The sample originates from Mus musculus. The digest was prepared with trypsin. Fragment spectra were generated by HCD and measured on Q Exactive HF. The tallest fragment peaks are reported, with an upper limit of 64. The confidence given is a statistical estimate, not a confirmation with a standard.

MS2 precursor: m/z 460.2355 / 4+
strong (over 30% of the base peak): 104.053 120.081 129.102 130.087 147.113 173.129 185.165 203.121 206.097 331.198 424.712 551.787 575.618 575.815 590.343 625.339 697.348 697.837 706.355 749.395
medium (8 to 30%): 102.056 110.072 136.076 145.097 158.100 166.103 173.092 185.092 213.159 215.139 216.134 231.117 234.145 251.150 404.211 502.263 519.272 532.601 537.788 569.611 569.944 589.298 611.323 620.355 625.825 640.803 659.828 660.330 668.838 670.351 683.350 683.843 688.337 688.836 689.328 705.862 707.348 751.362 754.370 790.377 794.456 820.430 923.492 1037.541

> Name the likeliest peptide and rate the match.
LERFGDRVEFSGNPSK - confident, 99%

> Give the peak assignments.
immonium E: 102.056
immonium F: 120.081
y1-H2O: 129.102
y1-NH3: 130.087
y1: 147.113
y3^2: 166.103
a2: 215.139
y2-H2O: 216.134
y2: 234.145
y3: 331.198
y5: 502.263
y14^3: 532.601
b9^2: 551.787
y15^3: 575.618
y6: 589.298
b11-H2O^2: 659.828
b11-NH3^2: 660.330
b11^2: 668.838
b12-H2O^2: 688.337
b12-NH3^2: 688.836
b12^2: 697.348
b13^2: 754.370